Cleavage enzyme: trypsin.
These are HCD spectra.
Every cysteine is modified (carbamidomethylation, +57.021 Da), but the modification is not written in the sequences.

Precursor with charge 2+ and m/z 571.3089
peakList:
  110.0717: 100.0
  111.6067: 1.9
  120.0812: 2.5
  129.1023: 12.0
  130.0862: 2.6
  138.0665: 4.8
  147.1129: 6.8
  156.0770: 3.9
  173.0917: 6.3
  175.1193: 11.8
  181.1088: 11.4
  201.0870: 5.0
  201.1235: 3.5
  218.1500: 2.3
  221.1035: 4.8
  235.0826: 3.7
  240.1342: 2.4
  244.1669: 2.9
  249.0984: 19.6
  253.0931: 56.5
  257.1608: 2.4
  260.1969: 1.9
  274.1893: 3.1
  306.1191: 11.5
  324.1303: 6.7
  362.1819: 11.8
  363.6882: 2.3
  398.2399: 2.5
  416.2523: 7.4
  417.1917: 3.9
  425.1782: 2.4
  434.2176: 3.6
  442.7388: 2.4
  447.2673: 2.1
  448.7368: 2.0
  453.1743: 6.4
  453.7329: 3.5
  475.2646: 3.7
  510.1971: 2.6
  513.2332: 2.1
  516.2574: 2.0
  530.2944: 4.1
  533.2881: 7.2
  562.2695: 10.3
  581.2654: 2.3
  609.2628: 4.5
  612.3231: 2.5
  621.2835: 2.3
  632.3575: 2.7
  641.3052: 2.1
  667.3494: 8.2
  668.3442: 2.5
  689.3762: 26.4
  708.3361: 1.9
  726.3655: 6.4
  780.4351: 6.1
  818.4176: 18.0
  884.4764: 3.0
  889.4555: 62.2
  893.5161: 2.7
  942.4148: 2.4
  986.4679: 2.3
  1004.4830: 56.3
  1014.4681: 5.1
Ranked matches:
* [Gln->pyro-Glu]-QHILHNPTAK [confident]
Elemental formula: C51H80N16O14; Mass error: -0.7 ppm; Matched intensity: 36%; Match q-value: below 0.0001; Observed mass: 1140.603 Da; Order not shown by the fragments: Q1-H2, P7-T8
Assignments: 110.07 -> immonium H, 129.10 -> y1-H2O, 130.09 -> y1-NH3, 147.11 -> y1, 201.12 -> y2-NH3, 218.15 -> y2, 221.10 -> a2, 249.10 -> b2, 362.18 -> b3, 363.69 -> b6++, 398.24 -> y4-H2O, 416.25 -> y4, 447.27 -> y8++, 453.73 -> b8-H2O++, 475.26 -> b4, 530.29 -> y5, 612.32 -> b5, 667.35 -> y6, 726.37 -> b6, 780.44 -> y7, 893.52 -> y8